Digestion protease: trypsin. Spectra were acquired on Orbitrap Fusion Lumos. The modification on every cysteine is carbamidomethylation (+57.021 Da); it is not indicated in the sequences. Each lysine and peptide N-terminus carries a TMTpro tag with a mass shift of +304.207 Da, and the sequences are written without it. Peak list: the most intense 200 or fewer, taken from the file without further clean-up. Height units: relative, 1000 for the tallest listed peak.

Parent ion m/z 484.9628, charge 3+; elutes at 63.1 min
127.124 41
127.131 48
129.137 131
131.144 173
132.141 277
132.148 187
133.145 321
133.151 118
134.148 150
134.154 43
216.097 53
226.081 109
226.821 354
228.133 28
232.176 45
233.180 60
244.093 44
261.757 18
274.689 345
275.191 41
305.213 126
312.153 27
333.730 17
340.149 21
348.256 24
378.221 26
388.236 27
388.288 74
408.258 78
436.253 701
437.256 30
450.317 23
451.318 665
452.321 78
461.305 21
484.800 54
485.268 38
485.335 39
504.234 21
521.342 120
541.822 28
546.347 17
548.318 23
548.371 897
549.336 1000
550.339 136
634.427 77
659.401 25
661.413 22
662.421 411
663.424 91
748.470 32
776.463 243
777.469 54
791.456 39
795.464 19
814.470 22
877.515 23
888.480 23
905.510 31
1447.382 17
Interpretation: MLINEPK (0.98)
PTMs: only the fixed ones; Chemical formula: C53[13C]14H115N11[15N]4O17S; Calculated monoisotopic mass: 1451.8667 Da; Error: -0.1 ppm; Cleavages seen: 6 of 6; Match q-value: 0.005; Measured neutral mass: 1451.867 Da; Residues the ladder does not order: none
Matched peaks: 127.12 is reporter ion; 127.13 is reporter ion; 129.14 is reporter ion; 131.14 is reporter ion; 132.14 is reporter ion; 132.15 is reporter ion; 133.15 is reporter ion; 133.15 is reporter ion; 134.15 is reporter ion; 134.15 is reporter ion; 216.10 is NE-CO internal; 226.08 is NE-H2O internal; 228.13 is IN internal; 244.09 is NE internal; 274.69 is y2++; 275.19 is y2++ M+1; 305.21 is tag ion; 408.26 is a1+; 436.25 is b1+; 437.26 is b1+ M+1; 451.32 is y1+; 452.32 is y1+ M+1; 521.34 is a2+; 548.37 is y2+; 549.34 is b2+; 550.34 is b2+ M+1; 634.43 is a3+; 659.40 is y3-H2O+; 662.42 is b3+; 663.42 is b3+ M+1; 748.47 is a4+; 776.46 is b4+; 777.47 is b4+ M+1; 791.46 is y4+; 877.52 is a5+; 888.48 is b5-NH3+; 905.51 is b5+